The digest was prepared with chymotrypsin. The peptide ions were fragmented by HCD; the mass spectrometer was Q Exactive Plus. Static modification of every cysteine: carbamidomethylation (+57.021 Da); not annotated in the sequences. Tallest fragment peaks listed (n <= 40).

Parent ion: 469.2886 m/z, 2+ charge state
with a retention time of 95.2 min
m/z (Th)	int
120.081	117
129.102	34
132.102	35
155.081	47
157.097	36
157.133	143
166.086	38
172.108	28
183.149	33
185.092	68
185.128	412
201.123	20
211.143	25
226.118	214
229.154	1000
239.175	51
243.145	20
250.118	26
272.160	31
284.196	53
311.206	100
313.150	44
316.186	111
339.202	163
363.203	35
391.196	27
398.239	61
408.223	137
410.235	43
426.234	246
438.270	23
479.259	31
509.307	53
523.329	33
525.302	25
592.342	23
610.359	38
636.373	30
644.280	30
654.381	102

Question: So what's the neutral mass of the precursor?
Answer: 936.563 Da, obtained as 2 × (m/z − 1.00728).

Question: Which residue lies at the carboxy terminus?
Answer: L/I (leucine or isoleucine).

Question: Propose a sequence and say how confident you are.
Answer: LAVPGALSPL - confident

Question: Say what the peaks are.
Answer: y1 (132.10), y2 (229.15), y3 (316.19), y7 (654.38), b2 (185.13), b3 (284.20), b5 (438.27), b6 (509.31), y2-H2O (211.14), y7-H2O (636.37), a2 (157.13), int PG (155.08), int SP-CO (157.10), int SP (185.09), int LS (201.12), int PGA (226.12), int ALS (272.16), int PGAL (339.20), int PGALS (426.23)